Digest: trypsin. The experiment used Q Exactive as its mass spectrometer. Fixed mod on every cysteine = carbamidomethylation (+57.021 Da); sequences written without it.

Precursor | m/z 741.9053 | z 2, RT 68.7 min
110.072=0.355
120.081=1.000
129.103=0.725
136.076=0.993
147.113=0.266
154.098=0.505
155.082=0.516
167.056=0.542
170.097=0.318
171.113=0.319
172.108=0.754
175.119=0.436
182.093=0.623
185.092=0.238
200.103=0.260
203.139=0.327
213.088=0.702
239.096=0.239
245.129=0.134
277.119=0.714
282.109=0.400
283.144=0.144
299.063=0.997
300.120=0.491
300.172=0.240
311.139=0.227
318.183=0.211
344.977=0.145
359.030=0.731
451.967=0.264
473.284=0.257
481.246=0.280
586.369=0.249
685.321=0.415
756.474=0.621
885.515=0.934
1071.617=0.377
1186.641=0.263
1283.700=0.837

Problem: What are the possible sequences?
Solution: QAPDSVEGLLNALR
Chance of being right: 0.99
Other contenders: none in contention

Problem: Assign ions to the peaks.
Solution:
mz,ion
175.119,y1
473.284,y4
586.369,y5
756.474,y7
885.515,y8
1071.617,y10
1186.641,y11
1283.700,y12
200.103,b2
182.093,b2-H2O
172.108,a2
282.109,int(PDS-H2O)
300.120,int(PDS)

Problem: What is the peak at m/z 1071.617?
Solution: The identity of the m/z 1071.617 peak is y10: the last 10 residues (SVEGLLNALR), charge 1+.

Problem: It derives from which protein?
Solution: CYFIP related Rac1 interactor A (CYRIA, F7DMM2), residues 314 to 327.

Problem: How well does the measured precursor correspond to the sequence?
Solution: The calculated m/z equals 741.8992; accordingly, the error equals +8.2 ppm.